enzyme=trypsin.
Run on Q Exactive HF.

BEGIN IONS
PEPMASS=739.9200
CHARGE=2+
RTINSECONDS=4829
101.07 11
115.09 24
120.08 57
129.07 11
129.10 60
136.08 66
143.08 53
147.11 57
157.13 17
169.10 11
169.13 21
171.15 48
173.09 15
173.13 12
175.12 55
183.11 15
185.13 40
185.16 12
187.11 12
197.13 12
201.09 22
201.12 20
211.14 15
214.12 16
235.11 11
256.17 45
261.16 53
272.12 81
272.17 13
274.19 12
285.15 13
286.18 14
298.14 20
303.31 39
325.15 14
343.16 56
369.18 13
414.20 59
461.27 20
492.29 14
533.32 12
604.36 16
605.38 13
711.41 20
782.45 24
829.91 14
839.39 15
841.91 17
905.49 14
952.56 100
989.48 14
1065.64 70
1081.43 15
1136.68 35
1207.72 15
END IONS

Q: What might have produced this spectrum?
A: AAEAALGLAHITVNK, probability 99%

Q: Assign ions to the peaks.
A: 115.09 (a2), 129.10 (y1-H2O), 143.08 (b2), 147.11 (y1), 157.13 (AL-CO internal), 173.09 (AE-CO internal), 173.13 (TV-CO internal), 183.11 (TV-H2O internal), 185.13 (AL internal), 201.09 (AE internal), 201.12 (TV internal), 214.12 (VN internal), 256.17 (AAL internal), 261.16 (y2), 272.12 (b3), 325.15 (b4-H2O), 343.16 (b4), 414.20 (b5), 461.27 (y4), 533.32 (y10 2+), 604.36 (y12 2+), 711.41 (y6), 782.45 (y7), 905.49 (b10), 952.56 (y9), 1065.64 (y10), 1136.68 (y11), 1207.72 (y12)

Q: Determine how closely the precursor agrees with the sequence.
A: A theoretical m/z of 739.9199 puts the error at +0.1 ppm.